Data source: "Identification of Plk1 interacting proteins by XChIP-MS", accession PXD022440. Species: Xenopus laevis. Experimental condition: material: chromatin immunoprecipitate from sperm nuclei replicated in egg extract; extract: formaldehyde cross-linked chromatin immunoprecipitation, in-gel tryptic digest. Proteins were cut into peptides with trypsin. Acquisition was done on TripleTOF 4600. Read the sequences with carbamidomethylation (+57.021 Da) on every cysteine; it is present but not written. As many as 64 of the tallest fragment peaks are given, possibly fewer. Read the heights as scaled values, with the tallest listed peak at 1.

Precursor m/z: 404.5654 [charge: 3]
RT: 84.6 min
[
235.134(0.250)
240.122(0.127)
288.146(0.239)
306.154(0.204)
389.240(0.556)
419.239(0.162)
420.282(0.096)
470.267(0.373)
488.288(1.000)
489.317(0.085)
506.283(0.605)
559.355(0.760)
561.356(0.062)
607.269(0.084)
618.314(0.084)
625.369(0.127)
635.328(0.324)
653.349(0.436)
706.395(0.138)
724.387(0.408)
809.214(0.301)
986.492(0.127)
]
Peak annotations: {"y3+ +LEK": 389.240, "y5+ +AV": 559.355, "b3+ +HPA": 306.154, "b4+ +L": 419.239, "b5+ +S": 506.283, "b6+ +F": 653.349, "b7+ +A": 724.387, "b3-H2O+": 288.146, "b6-H2O+": 635.328}
Match: HPALSFAVLEK (confidence 99%)
Modified residues: none
Molecular formula: C57H90N14O15
Calculated monoisotopic mass: 1210.6710 Da
Mass error: +2.8 ppm
Matched intensity: 56%
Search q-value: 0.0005
Protein match: L-2-hydroxyglutarate dehydrogenase, mitochondrial (XELAEV_18039619mg, A0A974C7W8)
Protein's organism: Xenopus laevis
Precursor neutral mass: 1210.674 Da